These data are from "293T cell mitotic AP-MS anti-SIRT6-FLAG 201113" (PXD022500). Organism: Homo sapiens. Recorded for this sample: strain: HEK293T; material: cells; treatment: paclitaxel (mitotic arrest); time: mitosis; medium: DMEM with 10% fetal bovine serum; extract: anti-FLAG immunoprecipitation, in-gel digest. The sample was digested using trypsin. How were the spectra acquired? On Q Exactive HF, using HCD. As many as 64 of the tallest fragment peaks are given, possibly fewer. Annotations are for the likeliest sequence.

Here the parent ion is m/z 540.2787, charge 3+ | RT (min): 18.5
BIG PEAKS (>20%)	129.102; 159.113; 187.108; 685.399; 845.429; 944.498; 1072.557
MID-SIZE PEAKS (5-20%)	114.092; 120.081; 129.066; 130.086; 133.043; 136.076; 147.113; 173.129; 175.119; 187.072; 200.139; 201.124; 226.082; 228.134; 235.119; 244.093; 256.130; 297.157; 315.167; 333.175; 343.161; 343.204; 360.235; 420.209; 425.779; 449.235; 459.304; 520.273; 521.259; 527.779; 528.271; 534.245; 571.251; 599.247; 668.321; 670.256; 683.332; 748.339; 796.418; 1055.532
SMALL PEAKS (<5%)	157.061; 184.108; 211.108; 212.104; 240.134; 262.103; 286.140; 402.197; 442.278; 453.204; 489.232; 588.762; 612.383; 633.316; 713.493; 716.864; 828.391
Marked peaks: 175.119: y1; 360.235: y3; 459.304: y4; 685.399: y6; 343.204: y6^2; 845.429: y7; 944.498: y8; 1072.557: y9; 449.235: y12^3; 716.864: y13^2; 187.108: b2; 442.278: y4-17; 1055.532: y9-17; 527.779: y9-18^2; 528.271: y9-17^2; 256.130: b3-18; 343.161: b4-18; 159.113: a2; 200.139: internal VQ-28; 228.134: internal VQ; 244.093: internal SSS-18; 262.103: internal SSS; 286.140: internal EVG; 297.157: internal SVQ-18; 315.167: internal SVQ; 402.197: internal SSVQ; 133.043: immonium C(cam)
Hits:
  SVSSSVQVC[Carbamidomethyl]PEVGKR 99%
Precursor error: -0.1 ppm | Intensity explained: 64% | Bonds covered: 9 of 14 | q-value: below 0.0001 | Source protein: Putative RNA polymerase II subunit B1 CTD phosphatase RPAP2 (RPAP2, Q8IXW5) | Protein's organism: Homo sapiens | Observed mass: 1617.814 Da | Order not shown by the fragments: S1-V2, S4-V6, P10-E11, G13-K14